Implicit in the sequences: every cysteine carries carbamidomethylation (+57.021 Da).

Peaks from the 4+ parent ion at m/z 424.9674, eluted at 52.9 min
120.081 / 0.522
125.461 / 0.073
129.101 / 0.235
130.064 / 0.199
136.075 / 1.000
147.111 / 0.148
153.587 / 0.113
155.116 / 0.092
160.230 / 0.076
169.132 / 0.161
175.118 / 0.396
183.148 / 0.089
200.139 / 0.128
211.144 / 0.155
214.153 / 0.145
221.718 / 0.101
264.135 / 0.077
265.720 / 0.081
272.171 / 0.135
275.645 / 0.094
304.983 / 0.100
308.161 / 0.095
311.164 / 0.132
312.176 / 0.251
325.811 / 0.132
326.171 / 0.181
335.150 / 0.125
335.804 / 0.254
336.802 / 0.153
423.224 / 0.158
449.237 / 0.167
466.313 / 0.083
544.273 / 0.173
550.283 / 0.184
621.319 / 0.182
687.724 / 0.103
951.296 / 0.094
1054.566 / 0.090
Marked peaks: 120.081 immonium F | 136.075 immonium Y | 175.118 y1 | 183.148 internal-PL-CO | 211.144 internal-PL | 275.645 y4++ | 308.161 b3-H2O | 311.164 y5++ | 312.176 y2 | 326.171 b3 | 423.224 y7-NH3++ | 449.237 y3 | 544.273 b5 | 550.283 y4 | 621.319 y5
Call: DPLFAYQQLATHHR - 99%
Mods: none; Theoretical neutral mass: 1695.8481 Da; Precursor mass error: -4.5 ppm; Share of listed intensity explained: 57%; Bond coverage: 7 of 13; Source protein: UDP-N-acetylmuramoyl-tripeptide--D-alanyl-D-alanine ligase (murF, A0A0K2G873); Protein positions: 100-113; Neutral mass: 1695.840 Da; Order not shown by the fragments: D1-L3, F4-A5, Y6-L9

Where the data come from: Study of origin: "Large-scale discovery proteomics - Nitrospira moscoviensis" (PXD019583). The sample was obtained from Nitrospira moscoviensis. Conditions of this sample: run type: fraction series; strain: M-1; genome: NZ_CP011801.1; material: cells; medium: NOB mineral salts medium with nitrite; setting: membrane bioreactor, steady state; extract: soluble protein fraction, high pH reversed-phase fractionated; fraction: high pH fraction 6. Proteins were digested with trypsin. Data acquired on Q Exactive.